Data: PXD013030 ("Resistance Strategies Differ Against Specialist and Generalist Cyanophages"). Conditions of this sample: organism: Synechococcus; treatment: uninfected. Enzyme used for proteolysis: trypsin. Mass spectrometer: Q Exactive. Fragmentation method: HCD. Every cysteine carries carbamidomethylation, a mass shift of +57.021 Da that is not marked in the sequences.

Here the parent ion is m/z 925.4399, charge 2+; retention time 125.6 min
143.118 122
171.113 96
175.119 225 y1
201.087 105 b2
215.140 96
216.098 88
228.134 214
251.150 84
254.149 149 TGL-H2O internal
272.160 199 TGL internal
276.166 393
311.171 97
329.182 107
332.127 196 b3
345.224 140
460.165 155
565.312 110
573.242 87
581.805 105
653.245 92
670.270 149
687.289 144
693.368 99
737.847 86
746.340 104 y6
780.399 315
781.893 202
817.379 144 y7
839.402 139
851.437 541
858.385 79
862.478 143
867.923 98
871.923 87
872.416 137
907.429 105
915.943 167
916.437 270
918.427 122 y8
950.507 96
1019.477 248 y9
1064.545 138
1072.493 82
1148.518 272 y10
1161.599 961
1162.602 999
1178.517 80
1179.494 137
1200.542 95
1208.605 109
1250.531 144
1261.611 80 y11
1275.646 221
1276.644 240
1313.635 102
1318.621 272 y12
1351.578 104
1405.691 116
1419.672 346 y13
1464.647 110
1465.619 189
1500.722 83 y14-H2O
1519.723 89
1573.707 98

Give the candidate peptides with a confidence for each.
EAMVTGLETTAEADQQR (0.90)

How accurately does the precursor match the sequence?
The m/z calculates to 925.4335, so the error is +7.0 ppm.